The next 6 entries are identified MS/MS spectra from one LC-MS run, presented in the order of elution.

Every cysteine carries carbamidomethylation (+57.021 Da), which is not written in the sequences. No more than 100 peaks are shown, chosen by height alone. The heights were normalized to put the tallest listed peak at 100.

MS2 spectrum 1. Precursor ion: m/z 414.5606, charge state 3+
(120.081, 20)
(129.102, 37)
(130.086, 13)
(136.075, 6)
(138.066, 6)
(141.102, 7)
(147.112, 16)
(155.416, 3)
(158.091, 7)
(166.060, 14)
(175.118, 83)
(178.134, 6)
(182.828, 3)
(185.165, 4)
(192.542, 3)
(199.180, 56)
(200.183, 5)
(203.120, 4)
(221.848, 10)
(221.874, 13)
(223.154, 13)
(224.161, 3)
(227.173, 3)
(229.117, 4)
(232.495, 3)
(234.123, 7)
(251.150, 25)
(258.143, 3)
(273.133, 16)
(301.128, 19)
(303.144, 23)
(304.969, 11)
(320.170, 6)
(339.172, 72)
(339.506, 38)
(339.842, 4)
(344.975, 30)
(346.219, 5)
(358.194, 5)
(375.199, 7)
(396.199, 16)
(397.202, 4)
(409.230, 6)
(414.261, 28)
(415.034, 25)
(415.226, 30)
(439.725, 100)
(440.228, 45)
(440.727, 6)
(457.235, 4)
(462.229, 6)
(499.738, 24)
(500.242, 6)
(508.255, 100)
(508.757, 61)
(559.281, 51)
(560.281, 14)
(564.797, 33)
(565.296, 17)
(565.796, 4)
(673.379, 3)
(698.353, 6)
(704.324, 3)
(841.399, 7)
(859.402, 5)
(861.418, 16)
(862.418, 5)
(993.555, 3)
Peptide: LLHYRPSAER
Assignment confidence: 0.99
PTMs: none; Precursor mass error: -6.2 ppm; Source protein: Alpha-1,3-mannosyl-glycoprotein 2-beta-N-acetylglucosaminyltransferase (Mgat1, P27808); Order not fixed by the main ion series: A8-E9
Labelled peaks:
136.075 → imm. Y
158.091 → y1-NH3
175.118 → y1
199.180 → a2
200.183 → a2 13C
223.154 → internal LH-CO
227.173 → b2
251.150 → internal LH
273.133 → internal HY-CO
301.128 → internal HY
320.170 → internal YR
339.172 → y8(3+)
339.506 → y8(3+) 13C
339.842 → y8(3+) 13C2
346.219 → b3-H2O
358.194 → y6(2+)
375.199 → y3
439.725 → y7(2+)
440.228 → y7(2+) 13C
440.727 → y7(2+) 13C2
462.229 → y4
499.738 → y8-NH3(2+)
500.242 → y8-NH3(2+) 13C
508.255 → y8(2+)
508.757 → y8(2+) 13C
559.281 → y5
560.281 → y5 13C
564.797 → y9(2+)
565.296 → y9(2+) 13C
565.796 → y9(2+) 13C2
698.353 → y6-NH3
861.418 → y7-NH3
862.418 → y7-NH3 13C

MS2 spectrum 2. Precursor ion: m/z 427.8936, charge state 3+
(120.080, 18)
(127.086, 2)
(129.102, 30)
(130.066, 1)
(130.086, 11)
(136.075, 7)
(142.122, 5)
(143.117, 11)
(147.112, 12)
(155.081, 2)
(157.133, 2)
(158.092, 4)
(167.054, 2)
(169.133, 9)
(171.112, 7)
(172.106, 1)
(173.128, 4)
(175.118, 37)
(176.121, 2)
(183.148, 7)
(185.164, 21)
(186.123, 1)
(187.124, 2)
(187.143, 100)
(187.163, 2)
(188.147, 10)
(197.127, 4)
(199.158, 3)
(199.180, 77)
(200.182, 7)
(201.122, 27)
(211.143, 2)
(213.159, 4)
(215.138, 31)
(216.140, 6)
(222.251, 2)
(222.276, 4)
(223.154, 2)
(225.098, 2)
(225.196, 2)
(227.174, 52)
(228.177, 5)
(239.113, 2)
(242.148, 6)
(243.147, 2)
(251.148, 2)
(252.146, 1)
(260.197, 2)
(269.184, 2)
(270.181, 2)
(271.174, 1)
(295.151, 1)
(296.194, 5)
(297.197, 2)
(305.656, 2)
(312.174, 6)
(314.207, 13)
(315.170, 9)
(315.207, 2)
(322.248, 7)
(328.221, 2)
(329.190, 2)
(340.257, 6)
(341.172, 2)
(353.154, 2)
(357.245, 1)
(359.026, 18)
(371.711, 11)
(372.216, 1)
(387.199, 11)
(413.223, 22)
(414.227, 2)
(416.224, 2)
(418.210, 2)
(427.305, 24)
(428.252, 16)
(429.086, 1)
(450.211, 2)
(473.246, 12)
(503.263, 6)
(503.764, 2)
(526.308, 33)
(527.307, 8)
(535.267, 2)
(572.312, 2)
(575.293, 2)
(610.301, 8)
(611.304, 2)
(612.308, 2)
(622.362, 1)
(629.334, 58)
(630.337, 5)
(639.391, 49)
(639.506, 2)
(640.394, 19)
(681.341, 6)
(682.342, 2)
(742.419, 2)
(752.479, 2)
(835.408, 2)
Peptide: LVGLAM(+15.99)AHGSPGR
Assignment confidence: 0.90
PTMs: oxidation on M6; Precursor mass error: -5.4 ppm; Source protein: Retinol dehydrogenase 13 (Rdh13, Q8CEE7); Order not fixed by the main ion series: L1-V2, A5-M6, P11-G12
Labelled peaks:
158.092 → y1-NH3
175.118 → y1
176.121 → y1 13C
185.164 → a2
213.159 → b2
270.181 → b3
305.656 → y6(2+)
329.190 → y3
341.172 → y7(2+)
416.224 → y4
418.210 → y9-CH4SO(2+)
450.211 → y9(2+)
473.246 → y5
503.263 → y11-CH4SO(2+)
503.764 → y11-CH4SO(2+) 13C
535.267 → y11(2+)
610.301 → y6
611.304 → y6 13C
612.308 → y6 13C2
681.341 → y7
682.342 → y7 13C
Likely co-fragmented peptide: TLLLTHR, charge 2, m/z 427.26; its peaks: b2 215.138, y2 312.174, b3 328.221, y3 413.223, y4 526.308, y5 639.391, y6 752.479

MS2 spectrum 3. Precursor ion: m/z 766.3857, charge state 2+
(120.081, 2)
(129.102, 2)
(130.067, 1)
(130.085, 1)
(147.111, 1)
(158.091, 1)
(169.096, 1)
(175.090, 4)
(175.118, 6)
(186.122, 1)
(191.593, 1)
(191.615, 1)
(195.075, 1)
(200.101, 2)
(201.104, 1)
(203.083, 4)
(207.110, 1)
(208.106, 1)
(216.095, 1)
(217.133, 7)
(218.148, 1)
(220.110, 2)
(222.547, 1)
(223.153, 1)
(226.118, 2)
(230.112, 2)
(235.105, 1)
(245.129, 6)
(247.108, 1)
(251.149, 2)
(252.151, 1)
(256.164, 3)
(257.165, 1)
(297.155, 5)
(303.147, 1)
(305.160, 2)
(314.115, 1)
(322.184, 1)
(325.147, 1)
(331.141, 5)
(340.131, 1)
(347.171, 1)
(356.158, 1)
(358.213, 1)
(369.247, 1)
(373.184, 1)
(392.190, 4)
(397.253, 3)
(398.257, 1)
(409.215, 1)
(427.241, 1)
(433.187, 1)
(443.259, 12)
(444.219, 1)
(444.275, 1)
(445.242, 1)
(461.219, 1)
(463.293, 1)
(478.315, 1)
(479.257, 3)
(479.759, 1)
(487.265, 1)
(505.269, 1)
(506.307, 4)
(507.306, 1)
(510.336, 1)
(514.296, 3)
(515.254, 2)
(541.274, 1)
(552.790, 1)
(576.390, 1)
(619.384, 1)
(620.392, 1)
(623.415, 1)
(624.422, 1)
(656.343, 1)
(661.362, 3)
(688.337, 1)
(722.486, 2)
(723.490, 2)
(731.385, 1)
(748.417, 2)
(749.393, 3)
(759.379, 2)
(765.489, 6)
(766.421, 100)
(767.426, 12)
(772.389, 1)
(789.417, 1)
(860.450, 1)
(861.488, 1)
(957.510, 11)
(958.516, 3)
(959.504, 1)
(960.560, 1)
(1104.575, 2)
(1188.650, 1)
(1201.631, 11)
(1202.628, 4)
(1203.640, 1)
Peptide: MAQPFPAQFAPQAK
Assignment confidence: 0.99
PTMs: none; Precursor mass error: -5.5 ppm; Source protein: Isoform 5 of Protein PRRC2C (Prrc2c, Q3TLH4-5); Order not fixed by the main ion series: M1-A2, P11-Q12
Labelled peaks:
120.081 → imm. F
129.102 → y1-H2O
130.085 → y1-NH3
147.111 → y1
169.096 → internal PA
175.090 → a2
200.101 → internal AQ
201.104 → internal AQ 13C
203.083 → b2
218.148 → y2
226.118 → internal QP
297.155 → internal AQP
303.147 → a3
314.115 → b3-NH3
331.141 → b3
347.171 → internal AQF
373.184 → internal QPF
443.259 → y4
444.219 → internal AQPF
479.257 → y9(2+)
479.759 → y9(2+) 13C
514.296 → y5
515.254 → internal PAQFA
541.274 → internal PFPAQ
552.790 → y10(2+)
661.362 → y6
688.337 → internal PFPAQF
772.389 → y7-NH3
789.417 → y7
860.450 → y8
957.510 → y9
958.516 → y9 13C
1104.575 → y10
1201.631 → y11
1202.628 → y11 13C
1203.640 → y11 13C2

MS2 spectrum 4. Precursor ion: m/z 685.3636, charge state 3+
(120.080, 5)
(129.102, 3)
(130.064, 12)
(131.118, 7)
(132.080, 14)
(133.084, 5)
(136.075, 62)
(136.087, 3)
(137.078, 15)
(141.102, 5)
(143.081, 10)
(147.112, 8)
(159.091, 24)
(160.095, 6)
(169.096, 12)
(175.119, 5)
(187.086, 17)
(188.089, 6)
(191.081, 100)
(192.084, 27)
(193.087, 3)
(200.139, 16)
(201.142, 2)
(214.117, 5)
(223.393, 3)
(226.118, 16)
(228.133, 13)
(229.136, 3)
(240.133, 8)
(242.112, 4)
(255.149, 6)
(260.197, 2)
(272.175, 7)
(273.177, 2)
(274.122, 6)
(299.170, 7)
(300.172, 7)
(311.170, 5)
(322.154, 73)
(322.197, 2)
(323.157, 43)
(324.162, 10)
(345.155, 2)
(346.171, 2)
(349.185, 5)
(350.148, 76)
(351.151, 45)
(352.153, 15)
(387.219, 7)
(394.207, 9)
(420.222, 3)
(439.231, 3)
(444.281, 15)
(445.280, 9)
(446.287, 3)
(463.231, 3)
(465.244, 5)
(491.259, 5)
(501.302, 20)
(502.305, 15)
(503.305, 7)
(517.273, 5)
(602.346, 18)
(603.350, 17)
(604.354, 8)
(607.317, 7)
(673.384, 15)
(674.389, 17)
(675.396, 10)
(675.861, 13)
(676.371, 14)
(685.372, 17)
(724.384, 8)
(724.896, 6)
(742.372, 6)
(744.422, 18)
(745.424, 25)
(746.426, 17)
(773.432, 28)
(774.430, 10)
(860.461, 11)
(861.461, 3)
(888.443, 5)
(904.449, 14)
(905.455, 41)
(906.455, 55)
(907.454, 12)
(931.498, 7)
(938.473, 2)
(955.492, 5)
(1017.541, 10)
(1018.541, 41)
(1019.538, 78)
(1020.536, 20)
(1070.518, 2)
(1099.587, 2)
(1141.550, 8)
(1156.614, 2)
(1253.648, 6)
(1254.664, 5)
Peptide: AAAPAPQPPPGPAASPGSLLMR
Assignment confidence: 0.90
PTMs: none; Precursor mass error: -4.3 ppm; Source protein: E3 ubiquitin-protein ligase TRIM71 (Trim71, Q1PSW8); Order not fixed by the main ion series: A5-Q7, P12-A13, G17-M21
Labelled peaks:
143.081 → b2
175.119 → y1
214.117 → b3
311.170 → b4
387.219 → y7(2+)
607.317 → b7
675.861 → y14(2+)
676.371 → y6
724.384 → y15(2+)
773.432 → y7
774.430 → y7 13C
860.461 → y8
861.461 → y8 13C
931.498 → y9
938.473 → b11-NH3
955.492 → b11
1099.587 → y11
1156.614 → y12
1253.648 → y13

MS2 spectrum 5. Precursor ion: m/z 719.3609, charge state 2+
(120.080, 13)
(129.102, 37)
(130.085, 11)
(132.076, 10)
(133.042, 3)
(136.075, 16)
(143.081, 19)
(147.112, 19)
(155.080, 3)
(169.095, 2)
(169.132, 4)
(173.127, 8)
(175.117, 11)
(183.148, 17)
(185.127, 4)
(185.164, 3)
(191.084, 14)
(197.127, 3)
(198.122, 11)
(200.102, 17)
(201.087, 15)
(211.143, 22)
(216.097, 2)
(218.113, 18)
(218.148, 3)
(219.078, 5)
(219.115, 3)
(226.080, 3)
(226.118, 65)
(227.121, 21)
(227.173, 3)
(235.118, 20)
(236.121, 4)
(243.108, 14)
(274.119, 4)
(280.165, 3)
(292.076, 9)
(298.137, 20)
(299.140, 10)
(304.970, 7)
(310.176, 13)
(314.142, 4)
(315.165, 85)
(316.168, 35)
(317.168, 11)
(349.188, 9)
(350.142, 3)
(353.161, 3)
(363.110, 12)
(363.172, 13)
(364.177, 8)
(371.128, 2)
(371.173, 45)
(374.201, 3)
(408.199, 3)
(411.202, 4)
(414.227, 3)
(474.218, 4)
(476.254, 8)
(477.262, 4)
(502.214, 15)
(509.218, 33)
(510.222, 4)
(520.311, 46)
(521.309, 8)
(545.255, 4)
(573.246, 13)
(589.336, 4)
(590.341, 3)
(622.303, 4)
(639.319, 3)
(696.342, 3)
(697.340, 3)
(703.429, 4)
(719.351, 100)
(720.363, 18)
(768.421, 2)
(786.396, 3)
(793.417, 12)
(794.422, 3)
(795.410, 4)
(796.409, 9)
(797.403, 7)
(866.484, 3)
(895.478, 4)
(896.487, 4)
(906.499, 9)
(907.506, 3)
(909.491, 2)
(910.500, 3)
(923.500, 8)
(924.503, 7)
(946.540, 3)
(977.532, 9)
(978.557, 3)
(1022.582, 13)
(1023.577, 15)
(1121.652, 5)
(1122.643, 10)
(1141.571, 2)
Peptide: SMNQAICIPLYK
Assignment confidence: 0.99
PTMs: only the fixed ones; Precursor mass error: -5.8 ppm; Source protein: Anaphase-promoting complex subunit 4 (Anapc4, Q91W96); Order not fixed by the main ion series: S1-M2, N3-Q4, C7-I8, P9-L10
Labelled peaks:
129.102 → y1-H2O
130.085 → y1-NH3
133.042 → imm. C(cam)
136.075 → imm. Y
147.112 → y1
191.084 → a2
219.078 → b2
310.176 → y2
520.311 → y4
793.417 → y6
794.422 → y6 13C
906.499 → y7
907.506 → y7 13C
977.532 → y8

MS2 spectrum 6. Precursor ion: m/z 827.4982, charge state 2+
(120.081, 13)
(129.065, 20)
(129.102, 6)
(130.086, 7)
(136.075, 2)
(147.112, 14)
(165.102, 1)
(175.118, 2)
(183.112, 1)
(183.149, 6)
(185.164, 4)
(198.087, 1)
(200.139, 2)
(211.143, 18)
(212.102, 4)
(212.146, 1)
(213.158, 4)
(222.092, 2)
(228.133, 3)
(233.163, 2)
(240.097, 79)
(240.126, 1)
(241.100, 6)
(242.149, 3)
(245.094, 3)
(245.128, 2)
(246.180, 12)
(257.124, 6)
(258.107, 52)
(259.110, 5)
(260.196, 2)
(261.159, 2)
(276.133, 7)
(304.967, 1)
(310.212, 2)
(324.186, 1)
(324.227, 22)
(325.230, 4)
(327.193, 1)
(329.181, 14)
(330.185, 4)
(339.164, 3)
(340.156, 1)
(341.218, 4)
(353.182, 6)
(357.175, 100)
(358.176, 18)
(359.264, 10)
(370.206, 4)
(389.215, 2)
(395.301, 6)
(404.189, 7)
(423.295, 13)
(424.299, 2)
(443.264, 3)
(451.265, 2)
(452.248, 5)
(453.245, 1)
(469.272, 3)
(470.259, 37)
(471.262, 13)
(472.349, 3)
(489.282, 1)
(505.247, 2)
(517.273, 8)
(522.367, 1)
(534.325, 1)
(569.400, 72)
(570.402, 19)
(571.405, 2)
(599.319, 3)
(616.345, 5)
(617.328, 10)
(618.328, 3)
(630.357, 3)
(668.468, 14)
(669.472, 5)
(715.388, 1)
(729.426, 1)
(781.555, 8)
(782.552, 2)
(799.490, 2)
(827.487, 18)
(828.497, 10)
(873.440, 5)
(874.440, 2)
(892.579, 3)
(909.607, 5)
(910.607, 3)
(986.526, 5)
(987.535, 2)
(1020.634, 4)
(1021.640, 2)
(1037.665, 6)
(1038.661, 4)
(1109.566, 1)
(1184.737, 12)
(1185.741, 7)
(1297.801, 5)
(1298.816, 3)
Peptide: (+42.01)-SQVLFQQLVPLLVK
Assignment confidence: 0.99
PTMs: acetylation on the N-terminus; Precursor mass error: -2.8 ppm; Source protein: Spindle assembly abnormal protein 6 homolog (Sass6, Q80UK7); Order not fixed by the main ion series: S1-Q2
Labelled peaks:
120.081 → imm. F
129.102 → y1-H2O
130.086 → y1-NH3
147.112 → y1
183.149 → internal PL-CO
185.164 → internal VL-CO
200.139 → internal QV-CO
211.143 → internal PL
212.146 → internal PL 13C
213.158 → internal VL
228.133 → internal QV
233.163 → internal LF-CO
240.097 → b2-H2O
241.100 → b2-H2O 13C
242.149 → internal QL
246.180 → y2
257.124 → internal QQ
258.107 → b2
259.110 → b2 13C
261.159 → internal LF
276.133 → internal FQ
310.212 → internal LVP
324.227 → internal PLL
325.230 → internal PLL 13C
329.181 → a3
330.185 → a3 13C
339.164 → b3-H2O
341.218 → internal QVL
357.175 → b3
358.176 → b3 13C
359.264 → y3
370.206 → internal QQL
389.215 → internal LFQ
404.189 → internal FQQ
423.295 → internal LVPL
424.299 → internal LVPL 13C
452.248 → b4-H2O
469.272 → internal QQLV
470.259 → b4
471.262 → b4 13C
472.349 → y4
517.273 → internal LFQQ
569.400 → y5
570.402 → y5 13C
571.405 → y5 13C2
599.319 → b5-H2O
617.328 → b5
618.328 → b5 13C
668.468 → y6
669.472 → y6 13C
781.555 → y7
782.552 → y7 13C
873.440 → b7
874.440 → b7 13C
892.579 → y8-NH3
909.607 → y8
910.607 → y8 13C
986.526 → b8
987.535 → b8 13C
1020.634 → y9-NH3
1021.640 → y9-NH3 13C
1037.665 → y9
1038.661 → y9 13C
1184.737 → y10
1185.741 → y10 13C

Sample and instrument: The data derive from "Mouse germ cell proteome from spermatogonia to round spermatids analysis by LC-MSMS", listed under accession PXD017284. Organism of origin: Mus musculus. Experimental condition: material: male germ cells; fraction: fraction 5. For digestion, trypsin was used. Tandem mass spectra were obtained on Q Exactive HF by means of HCD fragmentation.